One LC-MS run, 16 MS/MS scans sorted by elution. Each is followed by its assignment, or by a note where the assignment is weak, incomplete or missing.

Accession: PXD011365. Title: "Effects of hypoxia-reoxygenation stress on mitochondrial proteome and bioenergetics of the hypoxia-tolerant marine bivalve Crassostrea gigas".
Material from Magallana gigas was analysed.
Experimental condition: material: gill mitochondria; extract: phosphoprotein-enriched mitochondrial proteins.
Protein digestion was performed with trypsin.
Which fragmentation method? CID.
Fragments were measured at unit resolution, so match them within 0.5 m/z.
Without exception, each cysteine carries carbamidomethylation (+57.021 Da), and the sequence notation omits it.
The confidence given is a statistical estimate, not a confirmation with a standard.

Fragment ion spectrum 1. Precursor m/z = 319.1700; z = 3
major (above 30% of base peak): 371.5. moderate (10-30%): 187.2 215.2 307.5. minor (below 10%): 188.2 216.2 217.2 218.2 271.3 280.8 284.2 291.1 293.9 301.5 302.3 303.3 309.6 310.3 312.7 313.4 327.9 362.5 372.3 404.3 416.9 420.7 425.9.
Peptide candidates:
1) DVSIHSAAR (0.85)
Calculated mass: 954.4883 Da | Order not shown by the fragments: D1-V2, H5-R9
Peak identities:
a(2): 187.2
b(2): 215.2
y(5)^2: 271.3
y(6)^2: 327.9
y(7)^2: 371.5

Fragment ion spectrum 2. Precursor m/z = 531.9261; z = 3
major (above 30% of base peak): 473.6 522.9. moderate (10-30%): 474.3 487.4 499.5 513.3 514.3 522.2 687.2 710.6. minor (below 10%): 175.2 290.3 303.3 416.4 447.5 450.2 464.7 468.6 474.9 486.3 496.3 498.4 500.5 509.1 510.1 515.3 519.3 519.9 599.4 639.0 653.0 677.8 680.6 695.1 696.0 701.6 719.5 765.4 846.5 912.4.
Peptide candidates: no confident match

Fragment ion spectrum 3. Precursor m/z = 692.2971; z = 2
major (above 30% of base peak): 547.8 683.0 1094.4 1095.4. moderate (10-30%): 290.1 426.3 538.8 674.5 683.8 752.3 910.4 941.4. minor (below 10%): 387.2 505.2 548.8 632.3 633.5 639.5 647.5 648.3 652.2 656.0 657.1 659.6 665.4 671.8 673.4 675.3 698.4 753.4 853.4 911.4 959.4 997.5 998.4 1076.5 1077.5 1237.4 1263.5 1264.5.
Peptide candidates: no peptide assigned

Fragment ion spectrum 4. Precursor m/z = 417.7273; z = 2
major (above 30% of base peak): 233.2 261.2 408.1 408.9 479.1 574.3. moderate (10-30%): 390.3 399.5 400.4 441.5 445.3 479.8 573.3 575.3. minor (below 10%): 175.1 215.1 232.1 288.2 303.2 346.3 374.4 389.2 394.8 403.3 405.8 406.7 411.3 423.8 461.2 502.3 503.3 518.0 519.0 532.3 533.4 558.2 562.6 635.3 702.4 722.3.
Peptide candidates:
1) FIEAAQR (0.80)
Peak identities:
y(1): 175.1
a(2): 233.2
b(2): 261.2
y(2): 303.2
y(3): 374.4
b(3): 390.3
prec-H2O^2: 408.9
y(4): 445.3
b(4): 461.2
b(5): 532.3
y(5): 574.3
y(5) iso1: 575.3

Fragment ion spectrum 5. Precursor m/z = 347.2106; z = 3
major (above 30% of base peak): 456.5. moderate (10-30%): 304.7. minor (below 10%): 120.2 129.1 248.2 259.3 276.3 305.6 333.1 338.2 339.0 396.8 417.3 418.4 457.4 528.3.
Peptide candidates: no confident match

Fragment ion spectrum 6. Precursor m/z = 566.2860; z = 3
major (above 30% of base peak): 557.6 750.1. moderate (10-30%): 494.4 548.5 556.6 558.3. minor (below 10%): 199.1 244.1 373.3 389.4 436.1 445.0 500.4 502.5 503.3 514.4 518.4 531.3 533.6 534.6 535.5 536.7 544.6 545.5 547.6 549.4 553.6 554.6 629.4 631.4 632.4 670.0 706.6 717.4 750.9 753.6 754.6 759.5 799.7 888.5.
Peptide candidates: unknown

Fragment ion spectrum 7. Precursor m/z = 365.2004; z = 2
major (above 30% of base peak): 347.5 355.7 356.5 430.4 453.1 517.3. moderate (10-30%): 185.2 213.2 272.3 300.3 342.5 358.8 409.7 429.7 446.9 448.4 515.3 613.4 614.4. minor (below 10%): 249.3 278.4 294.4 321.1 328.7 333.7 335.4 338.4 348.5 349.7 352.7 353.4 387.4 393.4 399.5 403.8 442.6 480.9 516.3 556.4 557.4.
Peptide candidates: unidentified

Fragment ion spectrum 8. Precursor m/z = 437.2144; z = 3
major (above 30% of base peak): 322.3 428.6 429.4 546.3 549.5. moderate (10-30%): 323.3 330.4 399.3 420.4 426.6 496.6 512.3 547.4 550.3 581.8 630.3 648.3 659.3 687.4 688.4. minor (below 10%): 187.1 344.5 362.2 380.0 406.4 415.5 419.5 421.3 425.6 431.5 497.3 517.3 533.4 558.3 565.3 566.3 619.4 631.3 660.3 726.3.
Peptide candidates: no confident match

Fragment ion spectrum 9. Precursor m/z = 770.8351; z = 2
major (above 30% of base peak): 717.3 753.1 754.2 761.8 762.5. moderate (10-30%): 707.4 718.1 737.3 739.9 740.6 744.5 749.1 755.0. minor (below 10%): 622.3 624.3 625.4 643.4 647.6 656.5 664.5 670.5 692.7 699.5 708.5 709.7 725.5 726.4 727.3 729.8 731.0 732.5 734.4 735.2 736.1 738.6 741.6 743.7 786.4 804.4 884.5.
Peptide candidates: no confident match

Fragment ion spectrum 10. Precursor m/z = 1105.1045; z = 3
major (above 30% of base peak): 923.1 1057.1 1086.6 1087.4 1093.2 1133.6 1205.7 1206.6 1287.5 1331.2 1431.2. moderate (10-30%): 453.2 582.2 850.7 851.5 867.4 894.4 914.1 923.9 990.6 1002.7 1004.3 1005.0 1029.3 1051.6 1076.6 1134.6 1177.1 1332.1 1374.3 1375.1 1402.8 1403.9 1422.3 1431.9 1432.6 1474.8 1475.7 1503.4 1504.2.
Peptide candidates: no reliable match

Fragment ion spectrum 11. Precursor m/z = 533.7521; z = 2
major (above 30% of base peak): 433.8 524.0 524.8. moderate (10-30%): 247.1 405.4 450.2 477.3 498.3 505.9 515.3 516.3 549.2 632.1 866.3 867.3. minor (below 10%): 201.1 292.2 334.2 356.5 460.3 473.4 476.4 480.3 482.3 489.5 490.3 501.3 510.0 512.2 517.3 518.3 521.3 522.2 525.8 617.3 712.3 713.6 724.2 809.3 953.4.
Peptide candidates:
1) EKPYVCDR (0.65)
Peak identities:
y(5)^2: 356.5
y(6)^2: 405.4
y(3): 450.2
y(7)-H2O^2: 460.3
a(4): 490.3
b(4)-NH3: 501.3
prec-H2O^2: 524.8
y(4): 549.2
b(5): 617.3
y(5): 712.3
y(6): 809.3

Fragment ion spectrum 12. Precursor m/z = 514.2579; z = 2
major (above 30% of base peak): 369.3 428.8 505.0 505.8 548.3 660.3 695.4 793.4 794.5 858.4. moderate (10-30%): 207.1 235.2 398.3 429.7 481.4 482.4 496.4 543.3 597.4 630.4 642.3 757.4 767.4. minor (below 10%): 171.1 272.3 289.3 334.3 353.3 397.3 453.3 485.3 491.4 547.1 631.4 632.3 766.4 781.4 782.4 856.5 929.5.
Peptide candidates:
1) YAYSPDIAK (0.45)
Peak identities:
a(2): 207.1
b(2): 235.2
y(5)^2: 272.3
y(7)^2: 397.3
b(3): 398.3
b(4): 485.3
prec-H2O^2: 505.0
y(5): 543.3
y(6): 630.4
y(6) iso1: 631.4
a(7): 782.4
y(7): 793.4
y(7) iso1: 794.5

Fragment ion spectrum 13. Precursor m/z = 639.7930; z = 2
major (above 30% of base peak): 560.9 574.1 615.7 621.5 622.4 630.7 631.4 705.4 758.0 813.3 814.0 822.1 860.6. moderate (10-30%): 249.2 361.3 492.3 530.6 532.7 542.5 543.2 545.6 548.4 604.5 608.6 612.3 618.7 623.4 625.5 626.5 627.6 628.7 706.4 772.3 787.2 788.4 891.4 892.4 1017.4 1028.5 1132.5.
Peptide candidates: no confident match

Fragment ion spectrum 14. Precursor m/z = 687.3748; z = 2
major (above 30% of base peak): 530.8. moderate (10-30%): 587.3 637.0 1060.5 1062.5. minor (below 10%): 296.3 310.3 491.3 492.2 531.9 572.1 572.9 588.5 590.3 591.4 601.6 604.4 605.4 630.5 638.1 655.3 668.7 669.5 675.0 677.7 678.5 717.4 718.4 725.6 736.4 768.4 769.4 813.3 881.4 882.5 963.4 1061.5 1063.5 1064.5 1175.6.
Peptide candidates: no peptide assigned

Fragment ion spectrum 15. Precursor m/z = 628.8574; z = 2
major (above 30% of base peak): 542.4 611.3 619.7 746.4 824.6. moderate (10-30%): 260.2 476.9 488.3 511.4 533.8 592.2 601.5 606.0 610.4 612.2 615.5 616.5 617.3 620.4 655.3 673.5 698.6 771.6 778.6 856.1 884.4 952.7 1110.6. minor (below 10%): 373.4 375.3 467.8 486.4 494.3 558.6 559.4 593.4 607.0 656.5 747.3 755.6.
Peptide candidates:
1) [Acetyl]-MMQPQIILLK (0.80)
Peak identities:
y(2): 260.2
y(3): 373.4
y(8)^2: 476.9
y(4): 486.4
y(9)^2: 542.4
prec-H2O^2: 619.7
y(7): 824.6
b(7): 884.4
y(8): 952.7
b(9): 1110.6

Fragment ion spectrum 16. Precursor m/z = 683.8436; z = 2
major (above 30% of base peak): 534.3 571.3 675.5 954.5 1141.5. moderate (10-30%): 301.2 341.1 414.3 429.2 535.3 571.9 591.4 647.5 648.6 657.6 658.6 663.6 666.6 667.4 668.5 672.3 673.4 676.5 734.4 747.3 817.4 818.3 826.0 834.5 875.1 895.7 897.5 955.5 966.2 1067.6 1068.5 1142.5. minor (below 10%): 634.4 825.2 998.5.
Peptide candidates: no confident match